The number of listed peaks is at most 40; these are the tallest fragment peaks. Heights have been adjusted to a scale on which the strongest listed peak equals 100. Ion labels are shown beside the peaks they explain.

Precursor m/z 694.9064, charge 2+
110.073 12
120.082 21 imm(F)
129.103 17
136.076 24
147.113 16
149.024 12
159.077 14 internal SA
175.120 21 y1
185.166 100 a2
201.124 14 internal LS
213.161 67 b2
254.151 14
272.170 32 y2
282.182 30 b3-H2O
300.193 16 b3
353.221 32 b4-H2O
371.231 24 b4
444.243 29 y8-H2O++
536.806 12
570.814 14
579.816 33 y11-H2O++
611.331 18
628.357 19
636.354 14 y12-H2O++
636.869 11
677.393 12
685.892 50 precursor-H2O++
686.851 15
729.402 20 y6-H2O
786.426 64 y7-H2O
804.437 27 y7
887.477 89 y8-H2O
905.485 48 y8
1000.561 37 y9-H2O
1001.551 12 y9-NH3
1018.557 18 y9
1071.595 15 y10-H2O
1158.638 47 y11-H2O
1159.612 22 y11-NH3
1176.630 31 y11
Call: VLSALTGAEFKPR - confident, 99%
Elemental formula: C63H105N17O18
Calculated monoisotopic mass: 1387.7823 Da
Explained intensity: 83%
Cleavages seen: 7 of 12
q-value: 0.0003
Organism: Influenza B
Order not fixed by the main ion series: V1-L2, G7-K11

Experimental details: Species in the dataset: Influenza B virus and Influenza B virus (B/Yamanashi/61/2008). Conditions of this sample: strain: B/Yamanashi/61/2008; extract: in-gel tryptic digest. Proteins were digested with trypsin. Mass spectrometer used: Q Exactive.